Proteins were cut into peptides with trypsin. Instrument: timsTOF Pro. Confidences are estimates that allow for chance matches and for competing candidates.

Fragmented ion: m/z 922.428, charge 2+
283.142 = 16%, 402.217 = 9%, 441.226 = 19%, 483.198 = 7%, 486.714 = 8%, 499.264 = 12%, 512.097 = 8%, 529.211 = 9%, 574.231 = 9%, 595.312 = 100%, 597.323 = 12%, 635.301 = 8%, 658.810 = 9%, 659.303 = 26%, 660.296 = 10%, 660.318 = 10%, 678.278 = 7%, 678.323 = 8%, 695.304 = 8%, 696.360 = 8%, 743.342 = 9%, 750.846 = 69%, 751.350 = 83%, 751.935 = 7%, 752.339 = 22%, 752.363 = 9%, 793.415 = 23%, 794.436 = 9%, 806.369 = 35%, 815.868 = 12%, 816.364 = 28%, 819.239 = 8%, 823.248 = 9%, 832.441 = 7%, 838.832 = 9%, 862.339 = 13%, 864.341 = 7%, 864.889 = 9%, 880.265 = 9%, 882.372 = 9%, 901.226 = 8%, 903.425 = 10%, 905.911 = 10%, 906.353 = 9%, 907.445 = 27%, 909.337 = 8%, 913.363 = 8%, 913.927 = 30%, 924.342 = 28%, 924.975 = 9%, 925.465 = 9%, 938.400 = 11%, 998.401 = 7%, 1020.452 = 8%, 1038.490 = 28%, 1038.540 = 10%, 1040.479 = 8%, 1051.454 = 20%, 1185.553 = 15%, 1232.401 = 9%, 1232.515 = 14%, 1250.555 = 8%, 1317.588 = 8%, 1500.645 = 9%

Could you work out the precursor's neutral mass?
The expression (m/z − 1.00728) × 2 evaluates to 1842.841 Da.

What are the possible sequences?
{"ITEPSMFMNPTPPPER": "99%"}

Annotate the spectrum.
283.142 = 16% none, 402.217 = 9% none, 441.226 = 19% b(4), 483.198 = 7% none, 486.714 = 8% none, 499.264 = 12% none, 512.097 = 8% none, 529.211 = 9% none, 574.231 = 9% none, 595.312 = 100% y(5), 597.323 = 12% none, 635.301 = 8% none, 658.810 = 9% y(11)++, 659.303 = 26% b(6), 660.296 = 10% none, 660.318 = 10% none, 678.278 = 7% none, 678.323 = 8% none, 695.304 = 8% none, 696.360 = 8% y(6), 743.342 = 9% none, 750.846 = 69% y(13)++, 751.350 = 83% y(13)++ isotope, 751.935 = 7% none, 752.339 = 22% none, 752.363 = 9% none, 793.415 = 23% y(7), 794.436 = 9% none, 806.369 = 35% b(7), 815.868 = 12% none, 816.364 = 28% none, 819.239 = 8% none, 823.248 = 9% none, 832.441 = 7% none, 838.832 = 9% none, 862.339 = 13% none, 864.341 = 7% none, 864.889 = 9% none, 880.265 = 9% none, 882.372 = 9% none, 901.226 = 8% none, 903.425 = 10% none, 905.911 = 10% none, 906.353 = 9% none, 907.445 = 27% y(8), 909.337 = 8% none, 913.363 = 8% none, 913.927 = 30% prec-NH3++, 924.342 = 28% none, 924.975 = 9% none, 925.465 = 9% none, 938.400 = 11% none, 998.401 = 7% none, 1020.452 = 8% none, 1038.490 = 28% y(9), 1038.540 = 10% none, 1040.479 = 8% none, 1051.454 = 20% b(9), 1185.553 = 15% y(10), 1232.401 = 9% none, 1232.515 = 14% b(11)-NH3, 1250.555 = 8% none, 1317.588 = 8% none, 1500.645 = 9% none